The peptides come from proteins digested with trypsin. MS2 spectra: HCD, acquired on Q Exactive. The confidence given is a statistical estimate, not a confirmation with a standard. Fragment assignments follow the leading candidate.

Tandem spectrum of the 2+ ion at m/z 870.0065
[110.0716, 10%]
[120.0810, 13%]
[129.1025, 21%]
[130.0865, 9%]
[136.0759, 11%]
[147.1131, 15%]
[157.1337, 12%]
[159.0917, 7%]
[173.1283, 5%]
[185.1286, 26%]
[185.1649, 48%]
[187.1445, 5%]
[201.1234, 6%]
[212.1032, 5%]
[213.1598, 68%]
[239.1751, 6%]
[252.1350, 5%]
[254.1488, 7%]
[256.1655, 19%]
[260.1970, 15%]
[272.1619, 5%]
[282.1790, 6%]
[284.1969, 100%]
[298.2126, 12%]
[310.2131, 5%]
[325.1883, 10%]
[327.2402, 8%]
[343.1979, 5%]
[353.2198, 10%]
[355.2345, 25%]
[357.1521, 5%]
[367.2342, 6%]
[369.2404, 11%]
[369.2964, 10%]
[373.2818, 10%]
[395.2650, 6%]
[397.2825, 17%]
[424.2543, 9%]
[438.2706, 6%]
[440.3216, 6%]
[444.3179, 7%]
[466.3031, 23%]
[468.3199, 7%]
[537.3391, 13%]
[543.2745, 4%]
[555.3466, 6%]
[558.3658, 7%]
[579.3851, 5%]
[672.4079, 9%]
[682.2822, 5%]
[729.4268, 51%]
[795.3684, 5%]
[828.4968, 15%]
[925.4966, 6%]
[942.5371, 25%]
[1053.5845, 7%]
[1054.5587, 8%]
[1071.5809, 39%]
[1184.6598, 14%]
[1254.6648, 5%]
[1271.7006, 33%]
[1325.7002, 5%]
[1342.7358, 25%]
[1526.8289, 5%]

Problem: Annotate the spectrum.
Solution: [(129.1025, "y1-H2O+"), (130.0865, "y1-NH3+"), (147.1131, "y1+"), (157.1337, "internal IA-CO"), (173.1283, "internal SI-CO"), (185.1286, "internal IA"), (185.1649, "a2+"), (201.1234, "internal SI"), (213.1598, "b2+"), (254.1488, "internal LAS-H2O"), (256.1655, "internal ALA"), (260.1970, "y2+"), (272.1619, "internal LAS"), (284.1969, "b3+"), (298.2126, "internal IAL"), (343.1979, "internal ALAS"), (357.1521, "internal GNNA"), (373.2818, "y3+"), (397.2825, "b4+"), (440.3216, "a5+"), (444.3179, "y4+"), (468.3199, "b5+"), (537.3391, "b6-H2O+"), (555.3466, "b6+"), (558.3658, "y5+"), (672.4079, "y6+"), (729.4268, "y7+"), (828.4968, "y8+"), (942.5371, "y9+"), (1054.5587, "y10-NH3+"), (1071.5809, "y10+"), (1184.6598, "y11+"), (1254.6648, "y12-NH3+"), (1271.7006, "y12+"), (1325.7002, "y13-NH3+"), (1342.7358, "y13+")]

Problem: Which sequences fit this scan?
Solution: VIALASIENVGNNALLK 0.99

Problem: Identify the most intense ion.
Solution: m/z 284.1969 is labelled b3+, which refers to the first 3 residues (VIA), charge 1+.